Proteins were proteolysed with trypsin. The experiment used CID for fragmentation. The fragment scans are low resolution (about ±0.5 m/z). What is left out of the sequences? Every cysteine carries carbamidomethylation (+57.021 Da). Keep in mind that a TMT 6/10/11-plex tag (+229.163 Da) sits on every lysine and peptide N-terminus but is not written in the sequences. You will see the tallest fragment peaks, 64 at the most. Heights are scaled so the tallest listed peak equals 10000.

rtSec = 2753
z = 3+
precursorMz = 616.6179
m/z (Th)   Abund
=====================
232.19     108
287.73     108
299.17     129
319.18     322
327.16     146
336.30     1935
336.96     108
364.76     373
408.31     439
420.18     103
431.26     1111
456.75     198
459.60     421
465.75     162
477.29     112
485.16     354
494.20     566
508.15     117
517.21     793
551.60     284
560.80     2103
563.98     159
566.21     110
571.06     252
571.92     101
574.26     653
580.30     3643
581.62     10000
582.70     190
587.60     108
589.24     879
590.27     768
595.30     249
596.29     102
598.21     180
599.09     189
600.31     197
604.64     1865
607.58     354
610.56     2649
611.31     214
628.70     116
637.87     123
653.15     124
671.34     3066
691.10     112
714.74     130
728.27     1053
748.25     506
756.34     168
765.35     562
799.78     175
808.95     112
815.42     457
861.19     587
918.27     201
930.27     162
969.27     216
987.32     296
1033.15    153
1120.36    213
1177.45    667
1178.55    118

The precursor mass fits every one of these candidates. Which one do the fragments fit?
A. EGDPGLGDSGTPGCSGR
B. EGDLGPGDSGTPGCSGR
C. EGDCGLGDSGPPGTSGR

C, namely EGDCGLGDSGPPGTSGR. Matched b and y ions per candidate: 5 for A, 3 for B and 23 for C.

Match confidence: secure, 99%
Identified fragments:
- 319.18: y(3)
- 574.26: y(6)
- 671.34: y(7)
- 336.30: y(7) 2+
- 728.27: y(8)
- 364.76: y(8) 2+
- 815.42: y(9)
- 408.31: y(9) 2+
- 987.32: y(11)
- 494.20: y(11) 2+
- 748.25: b(5)
- 431.26: b(6) 2+
- 918.27: b(7)
- 517.21: b(8) 2+
- 1120.36: b(9)
- 560.80: b(9) 2+
- 1177.45: b(10)
- 589.24: b(10) 2+
- 765.35: b(14) 2+
- 485.16: y(11)-H2O 2+
- 580.30: b(10)-H2O 2+
- 610.56: p-H2O 3+
- 1178.55: b(10) isotope